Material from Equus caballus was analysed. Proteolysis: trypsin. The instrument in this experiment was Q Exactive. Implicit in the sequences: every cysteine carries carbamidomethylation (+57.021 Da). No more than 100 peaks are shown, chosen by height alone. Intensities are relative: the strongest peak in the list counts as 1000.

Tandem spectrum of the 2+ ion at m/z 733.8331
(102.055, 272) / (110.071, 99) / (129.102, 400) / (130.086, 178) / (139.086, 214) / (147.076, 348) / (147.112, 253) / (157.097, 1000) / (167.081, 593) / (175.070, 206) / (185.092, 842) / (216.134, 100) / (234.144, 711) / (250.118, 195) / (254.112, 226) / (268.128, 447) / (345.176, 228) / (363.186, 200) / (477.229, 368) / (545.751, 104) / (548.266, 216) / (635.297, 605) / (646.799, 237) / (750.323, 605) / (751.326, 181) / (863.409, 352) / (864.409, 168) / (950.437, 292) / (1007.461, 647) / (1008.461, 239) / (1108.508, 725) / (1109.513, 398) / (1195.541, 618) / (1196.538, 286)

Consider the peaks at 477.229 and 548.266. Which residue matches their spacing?
The step is 71.037; alanine (A) has residue mass 71.037 and matches it.

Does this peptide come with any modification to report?
Modifications to report: none.

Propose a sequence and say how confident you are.
SSPSTGSLDSANESK, 99%

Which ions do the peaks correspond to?
immonium E 102.06 | y1-18 129.10 | y1-17 130.09 | a2 147.08 | y1 147.11 | int(SP-28) 157.10 | int(SP-18) 167.08 | b2 175.07 | int(SP) 185.09 | y2-18 216.13 | y2 234.14 | b3-18 254.11 | y3-18 345.18 | y3 363.19 | y4 477.23 | y11-18^2+ 545.75 | y5 548.27 | y6 635.30 | y13^2+ 646.80 | y7 750.32 | y7 isotope 751.33 | y8 863.41 | y8 isotope 864.41 | y9 950.44 | y10 1007.46 | y10 isotope 1008.46 | y11 1108.51 | y11 isotope 1109.51 | y12 1195.54 | y12 isotope 1196.54

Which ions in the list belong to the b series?
b2.